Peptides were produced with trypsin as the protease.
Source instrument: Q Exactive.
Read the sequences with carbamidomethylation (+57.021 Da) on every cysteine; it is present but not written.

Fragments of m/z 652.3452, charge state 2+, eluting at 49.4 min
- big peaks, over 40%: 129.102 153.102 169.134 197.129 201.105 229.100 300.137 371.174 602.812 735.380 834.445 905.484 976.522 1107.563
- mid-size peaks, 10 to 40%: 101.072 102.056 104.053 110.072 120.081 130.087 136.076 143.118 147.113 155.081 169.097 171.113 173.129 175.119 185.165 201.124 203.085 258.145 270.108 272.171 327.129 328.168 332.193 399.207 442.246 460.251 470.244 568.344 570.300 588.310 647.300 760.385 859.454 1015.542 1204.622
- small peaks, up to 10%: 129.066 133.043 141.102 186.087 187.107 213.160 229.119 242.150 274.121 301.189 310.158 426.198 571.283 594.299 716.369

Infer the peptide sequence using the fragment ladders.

Precursor: m/z 652.3452; charge: 2+; neutral mass: 1302.676 Da.

Reading from the C-terminal end, the y series starts at water plus a proton (19.018):
y1 147.113: +128.095 = K
y3 332.193: +185.080 = maybe A + N, or G + Q; order not shown
y4 460.251: +128.058 = Q
y5 588.310: +128.059 = Q
y6 735.380: +147.070 = F
y7 834.445: +99.065 = V
y8 905.484: +71.039 = A
y9 976.522: +71.038 = A
y10 1107.563: +131.041 = M
y11 1204.622: +97.059 = P
Step from the final y ion to the whole peptide (MH+): 99.06 = V

The b ladder begins at 1.007 (a proton) and is read from the N-terminus:
b2 197.129: +196.122 = maybe P + V; order not shown
b3 328.168: +131.039 = M
b4 399.207: +71.039 = A
b5 470.244: +71.037 = A

From these steps alone: VPMAAVFQQ<gap 185.080>K.

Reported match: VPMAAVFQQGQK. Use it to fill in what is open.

185.080 = GQ (calculated 185.080)
Whole peptide: calculated 1302.675 Da, measured 1302.676.

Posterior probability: 99%
Matched peaks:
| m/z | ion |
|---|---|
| 976.52 | y9 |
| 201.11 | int. PM-28 |
| 735.38 | y6 |
| 197.13 | b2 |
| 300.14 | int. PMA |
| 905.48 | y8 |
| 169.13 | a2 |
| 229.10 | int. PM |
| 1107.56 | y10 |
| 602.81 | y11^2 |
| 129.10 | y1-18 |
| 834.45 | y7 |
| 371.17 | int. PMAA |
| 147.11 | y1 |
| 470.24 | b5 |
| 104.05 | Imm-M |
| 120.08 | Imm-F |
| 332.19 | y3 |
| 143.12 | int. AV-28 |
| 399.21 | b4 |
| 460.25 | y4 |
| 171.11 | int. AV |
| 130.09 | y1-17 |
| 101.07 | Imm-Q |
| 588.31 | y5 |
| 1204.62 | y11 |
| 442.25 | a5 |
| 328.17 | b3 |
| 258.15 | y2-17 |
| 203.09 | int. MA |
| 571.28 | y5-17 |
| 242.15 | int. AAV |
| 186.09 | int. QG |
| 310.16 | b3-18 |
| 274.12 | int. MAA |
| 594.30 | y11-17^2 |